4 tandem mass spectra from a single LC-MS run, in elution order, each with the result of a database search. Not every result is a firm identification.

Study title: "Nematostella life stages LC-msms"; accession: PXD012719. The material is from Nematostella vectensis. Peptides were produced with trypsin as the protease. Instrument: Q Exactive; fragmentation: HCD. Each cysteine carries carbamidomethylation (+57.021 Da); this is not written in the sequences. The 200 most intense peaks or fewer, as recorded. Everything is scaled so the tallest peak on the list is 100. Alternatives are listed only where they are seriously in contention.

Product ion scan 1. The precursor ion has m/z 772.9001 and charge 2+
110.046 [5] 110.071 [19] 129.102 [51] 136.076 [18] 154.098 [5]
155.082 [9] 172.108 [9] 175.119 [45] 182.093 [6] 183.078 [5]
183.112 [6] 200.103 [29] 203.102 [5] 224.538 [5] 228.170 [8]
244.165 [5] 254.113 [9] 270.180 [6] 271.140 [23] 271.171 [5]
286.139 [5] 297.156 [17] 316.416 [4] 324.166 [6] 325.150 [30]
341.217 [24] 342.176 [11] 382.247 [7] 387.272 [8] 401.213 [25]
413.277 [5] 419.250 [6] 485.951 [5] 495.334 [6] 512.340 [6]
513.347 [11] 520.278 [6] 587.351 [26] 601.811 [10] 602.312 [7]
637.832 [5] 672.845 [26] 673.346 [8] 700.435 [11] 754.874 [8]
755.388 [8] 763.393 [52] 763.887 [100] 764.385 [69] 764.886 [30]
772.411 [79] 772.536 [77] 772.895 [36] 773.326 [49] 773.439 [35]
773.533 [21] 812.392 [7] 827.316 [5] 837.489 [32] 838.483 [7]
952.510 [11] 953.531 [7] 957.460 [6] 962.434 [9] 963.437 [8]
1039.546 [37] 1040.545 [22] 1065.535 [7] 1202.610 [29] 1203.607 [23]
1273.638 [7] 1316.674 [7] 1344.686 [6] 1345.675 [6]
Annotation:
m/z 175.12: y1
m/z 387.27: y3
m/z 587.35: y5
m/z 700.44: y6
m/z 837.49: y7
m/z 419.25: y7 2+
m/z 952.51: y8
m/z 1039.55: y9
m/z 520.28: y9 2+
m/z 1202.61: y10
m/z 601.81: y10 2+
m/z 1273.64: y11
m/z 1344.69: y12
m/z 672.85: y12 2+
m/z 200.10: b2
m/z 271.14: b3
m/z 342.18: b4
m/z 271.17: y2-NH3
m/z 182.09: b2-H2O
m/z 183.08: b2-NH3
m/z 254.11: b3-NH3
m/z 324.17: b4-H2O
m/z 325.15: b4-NH3
m/z 827.32: b8-NH3
m/z 172.11: a2
m/z 763.39: p-H2O 2+
m/z 763.89: p-NH3 2+
m/z 110.07: immonium H
m/z 136.08: immonium Y
m/z 602.31: y10 2+ 13C
m/z 673.35: y12 2+ 13C
m/z 764.39: p-NH3 2+ 13C
m/z 764.89: p-NH3 2+ 13C2
m/z 1040.55: y9 13C
m/z 1203.61: y10 13C
Candidates:
- QAAAYSDHLAEVLR isolated at M+1 - confident, 99%
Calculated monoisotopic mass: 1542.7791 Da; Backbone bonds with an ion: 10 of 13; Organism: Nematostella vectensis; Observed mass: 1543.786 Da (M+1 peak)

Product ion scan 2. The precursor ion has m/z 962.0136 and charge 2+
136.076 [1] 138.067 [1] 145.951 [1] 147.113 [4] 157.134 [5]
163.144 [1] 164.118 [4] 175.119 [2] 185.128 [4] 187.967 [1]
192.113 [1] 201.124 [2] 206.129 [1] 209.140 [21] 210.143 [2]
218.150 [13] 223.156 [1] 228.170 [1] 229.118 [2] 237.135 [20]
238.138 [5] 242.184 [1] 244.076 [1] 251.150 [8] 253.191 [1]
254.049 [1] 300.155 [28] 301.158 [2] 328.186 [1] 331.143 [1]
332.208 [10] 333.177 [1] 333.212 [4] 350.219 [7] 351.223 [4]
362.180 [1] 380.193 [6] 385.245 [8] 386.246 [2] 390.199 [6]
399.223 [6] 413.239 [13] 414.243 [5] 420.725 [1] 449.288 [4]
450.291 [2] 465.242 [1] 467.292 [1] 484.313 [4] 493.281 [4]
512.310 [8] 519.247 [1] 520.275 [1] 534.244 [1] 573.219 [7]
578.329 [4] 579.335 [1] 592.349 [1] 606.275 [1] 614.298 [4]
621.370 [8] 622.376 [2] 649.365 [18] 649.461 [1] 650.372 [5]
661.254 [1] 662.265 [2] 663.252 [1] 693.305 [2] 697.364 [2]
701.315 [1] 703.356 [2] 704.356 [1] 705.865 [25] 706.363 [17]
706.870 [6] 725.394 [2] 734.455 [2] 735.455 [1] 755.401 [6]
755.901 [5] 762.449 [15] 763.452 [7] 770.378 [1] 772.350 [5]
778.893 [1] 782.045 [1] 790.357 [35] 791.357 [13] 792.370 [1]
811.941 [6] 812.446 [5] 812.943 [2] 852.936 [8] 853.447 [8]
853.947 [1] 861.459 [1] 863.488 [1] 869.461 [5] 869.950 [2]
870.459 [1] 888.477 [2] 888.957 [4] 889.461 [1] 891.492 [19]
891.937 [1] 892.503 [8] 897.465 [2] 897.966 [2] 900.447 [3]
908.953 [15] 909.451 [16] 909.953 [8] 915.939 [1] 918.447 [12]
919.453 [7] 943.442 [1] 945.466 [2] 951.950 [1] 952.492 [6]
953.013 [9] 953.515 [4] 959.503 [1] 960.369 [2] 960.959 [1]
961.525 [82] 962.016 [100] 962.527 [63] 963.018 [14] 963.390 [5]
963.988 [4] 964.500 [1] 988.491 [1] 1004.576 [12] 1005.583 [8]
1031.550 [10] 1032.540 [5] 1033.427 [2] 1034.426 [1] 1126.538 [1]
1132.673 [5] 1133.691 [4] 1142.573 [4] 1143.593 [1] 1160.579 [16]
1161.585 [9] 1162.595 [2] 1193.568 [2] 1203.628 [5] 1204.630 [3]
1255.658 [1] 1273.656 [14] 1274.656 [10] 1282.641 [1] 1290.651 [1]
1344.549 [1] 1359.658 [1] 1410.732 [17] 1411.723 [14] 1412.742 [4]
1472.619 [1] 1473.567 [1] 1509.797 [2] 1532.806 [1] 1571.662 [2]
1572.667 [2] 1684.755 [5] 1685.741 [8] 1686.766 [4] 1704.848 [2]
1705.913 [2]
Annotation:
m/z 147.11: y1
m/z 218.15: y2
m/z 333.18: y3
m/z 390.20: y4
m/z 519.25: y5
m/z 606.28: y6
m/z 693.31: y7
m/z 790.36: y8
m/z 918.45: y9
m/z 1031.55: y10
m/z 1160.58: y11
m/z 1273.66: y12
m/z 1410.73: y13
m/z 705.87: y13 2+
m/z 1509.80: y14
m/z 755.40: y14 2+
m/z 811.94: y15 2+
m/z 869.46: y16 2+
m/z 185.13: b2
m/z 300.16: b3
m/z 413.24: b4
m/z 512.31: b5
m/z 649.37: b6
m/z 762.45: b7
m/z 891.49: b8
m/z 1004.58: b9
m/z 1132.67: b10
m/z 852.94: b16 2+
m/z 201.12: y2-NH3
m/z 772.35: y8-H2O
m/z 900.45: y9-H2O
m/z 1142.57: y11-H2O
m/z 1255.66: y12-H2O
m/z 157.13: a2
m/z 385.25: a4
m/z 484.31: a5
m/z 621.37: a6
m/z 734.46: a7
m/z 953.01: p-NH3 2+
m/z 209.14: VH-CO internal
m/z 223.16: HL-CO internal
m/z 229.12: LD internal
m/z 237.14: VH internal
m/z 242.18: IK internal
m/z 251.15: HL internal
m/z 328.19: DLV internal
m/z 350.22: LVH internal
m/z 362.18: HLE-H2O internal
m/z 380.19: HLE internal
m/z 493.28: HLEI internal
m/z 573.22: PSSEGD internal
m/z 210.14: VH-CO internal 13C
m/z 238.14: VH internal 13C
m/z 301.16: b3 13C
m/z 386.25: a4 13C
m/z 414.24: b4 13C
m/z 622.38: a6 13C
m/z 650.37: b6 13C
m/z 706.36: y13 2+ 13C
m/z 706.87: y13 2+ 13C2
m/z 735.46: a7 13C
m/z 755.90: y14 2+ 13C
m/z 763.45: b7 13C
m/z 791.36: y8 13C
m/z 812.45: y15 2+ 13C
m/z 812.94: y15 2+ 13C2
m/z 892.50: b8 13C
m/z 919.45: y9 13C
m/z 953.52: p-NH3 2+ 13C
m/z 1005.58: b9 13C
m/z 1161.59: y11 13C
m/z 1162.60: y11 13C2
m/z 1274.66: y12 13C
Candidates:
- ALDLVHLEIKPSSEGDAK isolated at M+1 - confident, 99%
Calculated monoisotopic mass: 1921.0157 Da; Backbone bonds with an ion: 16 of 17; Organism: Nematostella vectensis; Observed mass: 1922.013 Da (M+1 peak)

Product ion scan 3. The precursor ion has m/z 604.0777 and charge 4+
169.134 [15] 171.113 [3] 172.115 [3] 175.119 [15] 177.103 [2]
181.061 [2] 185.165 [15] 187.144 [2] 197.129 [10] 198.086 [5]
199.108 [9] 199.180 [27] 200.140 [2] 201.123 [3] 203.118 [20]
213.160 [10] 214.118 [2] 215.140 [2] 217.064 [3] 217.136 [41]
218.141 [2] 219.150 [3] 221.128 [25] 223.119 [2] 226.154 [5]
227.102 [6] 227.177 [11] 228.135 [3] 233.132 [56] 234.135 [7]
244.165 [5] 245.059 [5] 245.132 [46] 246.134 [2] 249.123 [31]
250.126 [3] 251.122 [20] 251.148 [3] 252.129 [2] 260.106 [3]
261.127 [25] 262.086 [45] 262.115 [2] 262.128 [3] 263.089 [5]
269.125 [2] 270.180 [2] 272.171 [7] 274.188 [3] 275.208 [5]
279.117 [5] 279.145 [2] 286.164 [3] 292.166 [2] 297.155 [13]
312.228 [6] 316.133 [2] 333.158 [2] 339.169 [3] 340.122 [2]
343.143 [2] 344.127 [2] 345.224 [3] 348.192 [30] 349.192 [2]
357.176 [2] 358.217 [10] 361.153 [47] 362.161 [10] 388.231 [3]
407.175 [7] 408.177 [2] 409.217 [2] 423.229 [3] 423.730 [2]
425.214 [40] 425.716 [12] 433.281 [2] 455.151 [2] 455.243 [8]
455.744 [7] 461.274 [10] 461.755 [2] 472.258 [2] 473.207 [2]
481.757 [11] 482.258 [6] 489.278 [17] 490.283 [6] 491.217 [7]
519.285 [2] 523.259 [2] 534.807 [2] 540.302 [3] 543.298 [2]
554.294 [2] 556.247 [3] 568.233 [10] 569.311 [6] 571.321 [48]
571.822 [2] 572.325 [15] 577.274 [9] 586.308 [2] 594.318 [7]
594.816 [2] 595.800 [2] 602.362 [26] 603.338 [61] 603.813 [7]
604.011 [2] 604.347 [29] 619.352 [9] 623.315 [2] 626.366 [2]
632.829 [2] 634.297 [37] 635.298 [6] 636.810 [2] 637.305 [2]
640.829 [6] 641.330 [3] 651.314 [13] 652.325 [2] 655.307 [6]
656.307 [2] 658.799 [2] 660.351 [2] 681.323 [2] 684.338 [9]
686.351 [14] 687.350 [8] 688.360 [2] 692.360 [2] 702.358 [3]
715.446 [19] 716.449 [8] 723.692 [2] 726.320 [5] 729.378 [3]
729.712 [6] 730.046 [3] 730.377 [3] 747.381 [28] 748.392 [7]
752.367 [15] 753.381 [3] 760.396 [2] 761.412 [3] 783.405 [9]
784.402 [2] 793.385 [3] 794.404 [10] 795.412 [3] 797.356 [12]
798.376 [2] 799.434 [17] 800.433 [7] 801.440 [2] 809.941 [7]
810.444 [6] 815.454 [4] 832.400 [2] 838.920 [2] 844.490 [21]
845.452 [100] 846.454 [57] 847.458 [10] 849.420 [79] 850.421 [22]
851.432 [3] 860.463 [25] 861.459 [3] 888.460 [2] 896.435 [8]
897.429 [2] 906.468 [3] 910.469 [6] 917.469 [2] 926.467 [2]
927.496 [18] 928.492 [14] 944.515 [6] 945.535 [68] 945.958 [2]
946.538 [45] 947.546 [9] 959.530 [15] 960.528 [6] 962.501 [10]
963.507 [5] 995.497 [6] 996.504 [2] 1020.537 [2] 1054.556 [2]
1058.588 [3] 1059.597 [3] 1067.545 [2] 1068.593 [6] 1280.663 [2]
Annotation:
m/z 275.21: y2
m/z 569.31: y4
m/z 684.34: y5
m/z 783.41: y6
m/z 1054.56: y9
m/z 1280.66: y11
m/z 640.83: y11 2+
m/z 761.41: y13 2+
m/z 809.94: y14 2+
m/z 540.30: y14 3+
m/z 729.38: y19 3+
m/z 227.18: b2
m/z 794.40: b7
m/z 815.45: b15 2+
m/z 199.18: a2
m/z 641.33: y11 2+ 13C
m/z 729.71: y19 3+ 13C
m/z 730.05: y19 3+ 13C2
m/z 730.38: y19 3+ 13C3
m/z 784.40: y6 13C
m/z 795.41: b7 13C
m/z 810.44: y14 2+ 13C
Candidates:
- IIIDSHDPKLPEGTIVDMYKK isolated at M+1 - tentative, 50%
Observed mass: 2412.282 Da (M+1 peak)

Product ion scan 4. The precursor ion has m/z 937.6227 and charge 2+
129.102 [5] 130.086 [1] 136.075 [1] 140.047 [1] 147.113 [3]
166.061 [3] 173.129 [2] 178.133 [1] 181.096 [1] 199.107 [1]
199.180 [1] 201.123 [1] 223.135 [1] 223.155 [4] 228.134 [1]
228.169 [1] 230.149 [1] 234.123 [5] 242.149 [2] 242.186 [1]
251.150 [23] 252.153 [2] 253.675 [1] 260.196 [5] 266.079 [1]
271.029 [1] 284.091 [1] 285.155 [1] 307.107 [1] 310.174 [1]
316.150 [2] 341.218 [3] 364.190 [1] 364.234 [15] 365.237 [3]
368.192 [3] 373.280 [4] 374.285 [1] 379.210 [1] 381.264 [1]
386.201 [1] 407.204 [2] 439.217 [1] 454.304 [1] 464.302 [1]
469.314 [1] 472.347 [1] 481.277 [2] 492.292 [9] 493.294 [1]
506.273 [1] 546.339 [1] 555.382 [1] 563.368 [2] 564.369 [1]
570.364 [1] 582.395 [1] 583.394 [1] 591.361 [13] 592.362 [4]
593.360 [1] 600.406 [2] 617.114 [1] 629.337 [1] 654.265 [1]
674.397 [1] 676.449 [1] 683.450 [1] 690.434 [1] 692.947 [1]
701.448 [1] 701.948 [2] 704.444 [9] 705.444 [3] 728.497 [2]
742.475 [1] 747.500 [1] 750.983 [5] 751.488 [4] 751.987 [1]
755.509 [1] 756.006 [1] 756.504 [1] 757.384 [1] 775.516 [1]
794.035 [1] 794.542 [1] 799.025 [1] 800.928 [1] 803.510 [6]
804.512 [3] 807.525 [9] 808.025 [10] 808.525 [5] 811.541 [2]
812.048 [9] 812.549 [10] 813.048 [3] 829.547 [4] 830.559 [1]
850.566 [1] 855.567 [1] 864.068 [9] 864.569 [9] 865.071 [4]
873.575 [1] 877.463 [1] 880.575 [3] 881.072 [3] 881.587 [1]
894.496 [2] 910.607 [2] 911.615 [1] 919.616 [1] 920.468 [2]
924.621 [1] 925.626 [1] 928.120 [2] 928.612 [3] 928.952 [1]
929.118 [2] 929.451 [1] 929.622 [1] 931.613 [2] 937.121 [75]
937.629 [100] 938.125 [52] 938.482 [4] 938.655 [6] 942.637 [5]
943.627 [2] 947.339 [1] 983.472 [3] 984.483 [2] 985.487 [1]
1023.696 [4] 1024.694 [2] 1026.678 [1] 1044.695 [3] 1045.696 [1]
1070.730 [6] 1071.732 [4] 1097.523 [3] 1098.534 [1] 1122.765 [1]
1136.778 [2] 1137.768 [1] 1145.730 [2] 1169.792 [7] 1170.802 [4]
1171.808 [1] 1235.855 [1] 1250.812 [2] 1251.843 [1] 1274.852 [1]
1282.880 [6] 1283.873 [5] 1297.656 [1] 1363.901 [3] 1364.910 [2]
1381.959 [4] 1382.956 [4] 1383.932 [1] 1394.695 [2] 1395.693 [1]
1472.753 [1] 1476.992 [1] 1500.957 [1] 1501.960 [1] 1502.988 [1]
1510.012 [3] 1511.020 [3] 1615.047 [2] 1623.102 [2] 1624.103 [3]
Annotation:
m/z 147.11: y1
m/z 260.20: y2
m/z 373.28: y3
m/z 472.35: y4
m/z 600.41: y5
m/z 728.50: y6
m/z 829.55: y7
m/z 942.64: y8
m/z 1070.73: y9
m/z 1169.79: y10
m/z 1282.88: y11
m/z 1381.96: y12
m/z 1510.01: y13
m/z 755.51: y13 2+
m/z 1623.10: y14
m/z 812.05: y14 2+
m/z 880.58: y15 2+
m/z 251.15: b2
m/z 364.23: b3
m/z 492.29: b4
m/z 591.36: b5
m/z 704.44: b6
m/z 803.51: b7
m/z 931.61: b8
m/z 1044.70: b9
m/z 1145.73: b10
m/z 701.45: b12 2+
m/z 1500.96: b13
m/z 750.98: b13 2+
m/z 807.53: b14 2+
m/z 864.07: b15 2+
m/z 129.10: y1-H2O
m/z 130.09: y1-NH3
m/z 242.19: y2-H2O
m/z 811.54: y7-H2O
m/z 924.62: y8-H2O
m/z 1026.68: b9-H2O
m/z 742.48: b13-NH3 2+
m/z 223.16: a2
m/z 563.37: a5
m/z 676.45: a6
m/z 775.52: a7
m/z 928.12: p-H2O 2+
m/z 928.61: p-NH3 2+
m/z 937.12: p 2+
m/z 228.13: QV internal
m/z 228.17: VK internal
m/z 230.15: TK internal
m/z 242.15: LQ internal
m/z 341.22: LQV internal
m/z 379.21: HLQ internal
m/z 454.30: LQVI internal
m/z 469.31: KQVI internal
m/z 252.15: b2 13C
m/z 365.24: b3 13C
m/z 374.29: y3 13C
m/z 493.29: b4 13C
m/z 564.37: a5 13C
m/z 592.36: b5 13C
m/z 701.95: b12 2+ 13C
m/z 705.44: b6 13C
m/z 751.49: b13 2+ 13C
m/z 751.99: b13 2+ 13C2
m/z 756.01: y13 2+ 13C
m/z 756.50: y13 2+ 13C2
m/z 804.51: b7 13C
m/z 808.03: b14 2+ 13C
m/z 808.53: b14 2+ 13C2
m/z 812.55: y14 2+ 13C
m/z 813.05: y14 2+ 13C2
m/z 864.57: b15 2+ 13C
m/z 865.07: b15 2+ 13C2
m/z 881.07: y15 2+ 13C
m/z 925.63: y8-H2O 13C
m/z 929.12: p-NH3 2+ 13C
m/z 929.62: p-NH3 2+ 13C2
m/z 937.63: p 2+ 13C
m/z 938.13: p 2+ 13C2
m/z 1045.70: b9 13C
m/z 1071.73: y9 13C
m/z 1170.80: y10 13C
m/z 1171.81: y10 13C2
m/z 1283.87: y11 13C
m/z 1382.96: y12 13C
m/z 1501.96: b13 13C
m/z 1511.02: y13 13C
m/z 1624.10: y14 13C
Candidates:
- LHLQVIVKITKQVIIK isolated at M+1 - confident, 99%
Calculated monoisotopic mass: 1872.2288 Da; Backbone bonds with an ion: 15 of 15; Organism: Nematostella vectensis; Observed mass: 1873.231 Da (M+1 peak)